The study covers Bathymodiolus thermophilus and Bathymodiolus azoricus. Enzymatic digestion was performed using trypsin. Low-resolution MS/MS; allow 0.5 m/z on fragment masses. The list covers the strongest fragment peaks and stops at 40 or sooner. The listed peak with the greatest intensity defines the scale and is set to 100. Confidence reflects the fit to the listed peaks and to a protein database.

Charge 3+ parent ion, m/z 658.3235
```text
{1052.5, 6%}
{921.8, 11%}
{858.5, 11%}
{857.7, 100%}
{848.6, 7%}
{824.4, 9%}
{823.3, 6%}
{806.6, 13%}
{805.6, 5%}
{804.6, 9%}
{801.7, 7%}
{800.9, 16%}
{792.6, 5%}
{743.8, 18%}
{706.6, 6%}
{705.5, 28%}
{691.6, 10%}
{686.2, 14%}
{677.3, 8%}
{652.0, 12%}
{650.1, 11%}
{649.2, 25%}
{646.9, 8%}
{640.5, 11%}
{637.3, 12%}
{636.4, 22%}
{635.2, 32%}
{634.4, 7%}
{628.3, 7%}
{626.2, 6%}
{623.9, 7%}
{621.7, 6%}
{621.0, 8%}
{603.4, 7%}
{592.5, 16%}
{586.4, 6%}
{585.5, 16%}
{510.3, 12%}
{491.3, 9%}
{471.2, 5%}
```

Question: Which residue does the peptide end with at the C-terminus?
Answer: It is arginine (R).

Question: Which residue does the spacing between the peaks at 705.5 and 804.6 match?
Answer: The residue mass of valine (V) is 99.1, which matches the gap of 99.1.

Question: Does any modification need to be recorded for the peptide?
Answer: No modification to report.

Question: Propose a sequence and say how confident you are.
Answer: MKLDDENWHVLTTSQR
Confidence: 0.99
Also possible: none

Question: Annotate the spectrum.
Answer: 491.3 = y4; 592.5 = y5; 705.5 = y6; 804.6 = y7; 621.7 = y10 2+; 686.2 = y11 2+; 743.8 = y12 2+; 800.9 = y13 2+; 857.7 = y14 2+; 921.8 = y15 2+; 603.4 = b5; 585.5 = b9 2+; 635.2 = b10 2+; 691.6 = b11 2+; 848.6 = y14-H2O 2+; 706.6 = y6 iso1; 805.6 = y7 iso1

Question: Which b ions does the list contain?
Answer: b5, b9, b10 and b11.

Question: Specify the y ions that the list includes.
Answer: y4, y5, y6, y7, y10, y11, y12, y13, y14 and y15.

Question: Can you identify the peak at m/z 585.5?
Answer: At m/z 585.5 the ion is b9 2+, which denotes the first 9 residues (MKLDDENWH), charge 2+.